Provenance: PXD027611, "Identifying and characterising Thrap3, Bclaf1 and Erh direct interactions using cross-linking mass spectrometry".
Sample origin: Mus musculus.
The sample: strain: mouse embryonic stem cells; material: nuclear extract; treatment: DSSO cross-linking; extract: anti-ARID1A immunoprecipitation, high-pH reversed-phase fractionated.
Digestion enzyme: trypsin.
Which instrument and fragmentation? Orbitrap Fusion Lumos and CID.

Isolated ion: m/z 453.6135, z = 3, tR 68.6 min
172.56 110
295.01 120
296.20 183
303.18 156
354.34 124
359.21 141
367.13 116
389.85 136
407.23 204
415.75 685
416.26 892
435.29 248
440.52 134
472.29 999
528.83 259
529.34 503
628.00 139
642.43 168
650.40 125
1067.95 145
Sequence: LHLPQQLLLQR
Posterior probability: 0.90
Runners-up: none
Elemental formula: C62H107N19O15; Calculated monoisotopic mass: 1357.8194 Da; Precursor error: -0.5 ppm; Cleavages seen: 4 of 10; Protein's organism: Mus musculus; Measured neutral mass: 1357.819 Da
Labelled peaks: 303.18 = y2, 359.21 = b6²⁺, 407.23 = b7-NH3²⁺, 415.75 = b7²⁺, 416.26 = y3, 472.29 = b8²⁺, 528.83 = b9²⁺, 529.34 = y4, 642.43 = y5